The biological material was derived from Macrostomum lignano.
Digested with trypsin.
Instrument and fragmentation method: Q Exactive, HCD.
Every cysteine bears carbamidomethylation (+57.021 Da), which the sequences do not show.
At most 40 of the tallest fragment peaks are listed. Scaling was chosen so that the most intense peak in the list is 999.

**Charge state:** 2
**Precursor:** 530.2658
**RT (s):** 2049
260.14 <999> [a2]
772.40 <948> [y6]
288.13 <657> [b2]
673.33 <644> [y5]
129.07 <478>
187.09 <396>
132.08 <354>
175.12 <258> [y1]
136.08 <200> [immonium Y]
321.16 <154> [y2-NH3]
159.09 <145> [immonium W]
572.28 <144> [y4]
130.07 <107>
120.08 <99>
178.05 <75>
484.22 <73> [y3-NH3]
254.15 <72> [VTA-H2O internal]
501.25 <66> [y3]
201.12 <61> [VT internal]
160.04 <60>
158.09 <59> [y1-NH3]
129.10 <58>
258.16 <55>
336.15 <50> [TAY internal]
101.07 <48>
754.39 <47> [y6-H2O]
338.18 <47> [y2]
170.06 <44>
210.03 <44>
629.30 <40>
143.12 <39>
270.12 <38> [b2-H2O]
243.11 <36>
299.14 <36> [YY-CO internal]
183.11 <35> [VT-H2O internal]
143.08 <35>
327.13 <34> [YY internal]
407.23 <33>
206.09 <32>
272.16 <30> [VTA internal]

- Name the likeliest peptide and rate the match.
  {"TWVTAYYR": 0.99}

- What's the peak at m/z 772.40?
  Peak m/z 772.40 -> y6: the last 6 residues (VTAYYR), charge 1+.

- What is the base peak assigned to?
  The peak at m/z 260.14 comes from a2, that is, the first 2 residues (TW), charge 1+, minus CO.

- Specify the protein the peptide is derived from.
  VWFA domain-containing protein (A0A1I8G8D6), residues 4443 to 4450 (shared; other genes: 1).

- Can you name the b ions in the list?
  b2.